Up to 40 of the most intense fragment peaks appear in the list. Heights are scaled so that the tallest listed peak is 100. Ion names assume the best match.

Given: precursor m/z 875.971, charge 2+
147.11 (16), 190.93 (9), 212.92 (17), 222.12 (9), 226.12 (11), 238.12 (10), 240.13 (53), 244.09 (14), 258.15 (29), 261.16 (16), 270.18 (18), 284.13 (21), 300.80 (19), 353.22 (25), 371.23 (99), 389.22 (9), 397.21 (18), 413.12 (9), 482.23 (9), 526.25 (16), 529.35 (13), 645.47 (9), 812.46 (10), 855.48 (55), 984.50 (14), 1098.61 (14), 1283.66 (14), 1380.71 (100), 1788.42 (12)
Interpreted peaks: y1 (147.11), b2-H2O (240.13), b2 (258.15), y2 (261.16), internal PGE (284.13), b3-H2O (353.22), b3 (371.23), y3 (389.22), internal LPGE (397.21), internal PGELE (526.25), y8 (855.48), y9 (984.50), y12 (1283.66), y13 (1380.71)
Matches:
1. EKLPGELEPVQAAQNK: 99%
PTMs: none
Chemical formula: C76H127N21O26
From protein: Eukaryotic translation initiation factor 3 subunit G (Eif3g, Q5RK09)
Position in protein: 194-209
Species: Rattus norvegicus
Neutral mass: 1749.927 Da
Order not shown by the fragments: E1-K2, G5-L7, P9-A13

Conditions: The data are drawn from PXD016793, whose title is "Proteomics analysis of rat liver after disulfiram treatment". The sample was obtained from Rattus norvegicus. Protease used: trypsin. Instrument = Q Exactive; fragmentation = HCD.